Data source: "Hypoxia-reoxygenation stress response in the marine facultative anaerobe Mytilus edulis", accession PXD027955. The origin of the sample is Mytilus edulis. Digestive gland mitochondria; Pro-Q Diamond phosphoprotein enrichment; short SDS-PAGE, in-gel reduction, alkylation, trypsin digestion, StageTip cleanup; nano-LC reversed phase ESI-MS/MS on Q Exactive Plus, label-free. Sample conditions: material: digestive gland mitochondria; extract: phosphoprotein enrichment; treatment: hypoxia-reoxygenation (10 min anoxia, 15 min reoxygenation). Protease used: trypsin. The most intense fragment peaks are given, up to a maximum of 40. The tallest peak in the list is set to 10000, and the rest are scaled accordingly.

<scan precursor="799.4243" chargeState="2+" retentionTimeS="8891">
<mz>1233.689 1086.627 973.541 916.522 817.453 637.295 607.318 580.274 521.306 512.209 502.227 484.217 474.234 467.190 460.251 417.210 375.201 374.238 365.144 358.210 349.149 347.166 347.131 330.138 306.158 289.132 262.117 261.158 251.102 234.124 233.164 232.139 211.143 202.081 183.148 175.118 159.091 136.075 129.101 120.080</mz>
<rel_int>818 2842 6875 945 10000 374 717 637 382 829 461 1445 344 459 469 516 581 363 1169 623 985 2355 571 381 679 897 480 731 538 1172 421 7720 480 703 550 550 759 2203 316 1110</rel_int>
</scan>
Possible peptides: {"YSNFLGVPIFLN(+0.98)GR": "99%"}
Molecular formula: C76H112N18O20
Monoisotopic mass: 1596.8300 Da
Backbone bonds with an ion: 11 of 13
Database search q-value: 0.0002
Protein: TRAP1 (MEDL_12079, A0A8S3QNR0)
Protein positions: 298-311
Order not fixed by the main ion series: Y1-S2, P8-I9
Fragment assignments: 175.118 y(1), 232.139 y(2), 347.166 y(3), 460.251 y(4), 607.318 y(5), 817.453 y(7), 916.522 y(8), 973.541 y(9), 1086.627 y(10), 1233.689 y(11), 251.102 b(2), 365.144 b(3), 512.209 b(4), 330.138 y(3)-NH3, 347.131 b(3)-H2O, 484.217 a(4), 183.148 int(PI-CO), 202.081 int(SN), 211.143 int(PI), 233.164 int(FL-CO), 234.124 int(NF-CO), 261.158 int(FL), 262.117 int(NF), 349.149 int(SNF), 358.210 int(PIF), 375.201 int(NFL), 120.080 imm. F, 136.075 imm. Y